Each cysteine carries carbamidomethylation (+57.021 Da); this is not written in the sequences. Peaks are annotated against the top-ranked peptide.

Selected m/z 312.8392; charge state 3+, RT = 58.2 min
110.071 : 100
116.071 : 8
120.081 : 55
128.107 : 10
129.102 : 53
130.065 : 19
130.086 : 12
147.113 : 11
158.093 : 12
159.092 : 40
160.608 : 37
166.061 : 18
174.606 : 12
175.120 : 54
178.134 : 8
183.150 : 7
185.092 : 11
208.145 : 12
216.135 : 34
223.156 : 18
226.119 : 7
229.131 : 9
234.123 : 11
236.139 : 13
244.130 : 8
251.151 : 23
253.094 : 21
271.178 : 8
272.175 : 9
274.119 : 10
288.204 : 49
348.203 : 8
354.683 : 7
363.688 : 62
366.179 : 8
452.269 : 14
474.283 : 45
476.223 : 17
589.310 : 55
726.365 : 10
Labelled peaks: 175.120 [y1 +R], 288.204 [y2 +L], 474.283 [y3 +W], 589.310 [y4 +D], 726.365 [y5 +H], 363.688 [y5^2+], 348.203 [b3 +PLH], 174.606 [b3^2+], 158.093 [y1-NH3], 271.178 [y2-NH3], 229.131 [y3-NH3^2+], 354.683 [y5-H2O^2+], 183.150 [a2], 223.156 [LH-CO internal], 251.151 [LH internal], 253.094 [HD internal], 366.179 [LHD internal], 110.071 [H immonium], 159.092 [W immonium]
Interpretation: PLHDWLR
Assignment confidence: 99%
Modifications: none
Formula: C44H65N13O10
Explained intensity: 59%
Measured neutral mass: 935.496 Da

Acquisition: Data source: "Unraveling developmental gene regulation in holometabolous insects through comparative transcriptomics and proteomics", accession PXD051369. The material is from Bombyx mori. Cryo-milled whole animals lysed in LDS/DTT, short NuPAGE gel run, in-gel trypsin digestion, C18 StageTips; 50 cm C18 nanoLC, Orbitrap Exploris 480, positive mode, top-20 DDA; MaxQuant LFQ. Recorded for this sample: material: whole animal; time: egg, freshly laid (white); stage: egg. Enzyme: trypsin. Data were collected with HCD fragmentation on Orbitrap Exploris 480.